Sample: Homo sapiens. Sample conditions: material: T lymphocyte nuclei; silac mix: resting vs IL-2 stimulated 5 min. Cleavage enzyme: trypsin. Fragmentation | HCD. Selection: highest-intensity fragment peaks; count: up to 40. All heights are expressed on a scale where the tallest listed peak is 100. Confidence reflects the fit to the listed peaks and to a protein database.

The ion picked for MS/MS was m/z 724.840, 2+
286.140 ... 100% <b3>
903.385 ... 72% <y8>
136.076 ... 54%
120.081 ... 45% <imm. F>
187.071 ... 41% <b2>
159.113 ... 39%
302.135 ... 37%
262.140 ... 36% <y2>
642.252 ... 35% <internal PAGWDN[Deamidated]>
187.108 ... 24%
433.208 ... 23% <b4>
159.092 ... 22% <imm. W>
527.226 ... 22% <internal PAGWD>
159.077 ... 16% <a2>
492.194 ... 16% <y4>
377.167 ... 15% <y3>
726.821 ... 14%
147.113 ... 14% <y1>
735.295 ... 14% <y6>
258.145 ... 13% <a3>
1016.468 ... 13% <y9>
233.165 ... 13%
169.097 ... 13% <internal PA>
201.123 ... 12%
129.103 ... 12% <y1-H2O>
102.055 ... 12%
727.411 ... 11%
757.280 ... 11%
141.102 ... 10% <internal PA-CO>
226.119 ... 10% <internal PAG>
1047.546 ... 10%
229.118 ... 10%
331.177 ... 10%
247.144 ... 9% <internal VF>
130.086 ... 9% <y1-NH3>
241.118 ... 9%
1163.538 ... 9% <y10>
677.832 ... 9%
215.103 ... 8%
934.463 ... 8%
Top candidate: DAVFIPAGWDN[Deamidated]DK, probability 99%
Theoretical neutral mass: 1447.6620 Da | Protein match: Cytoplasmic dynein 1 light intermediate chain 1 (DYNC1LI1, Q9Y6G9) | Residues: 319-331 | Species: Homo sapiens | Residues whose order the peaks leave open: D1-A2, P6-A7, G8-W9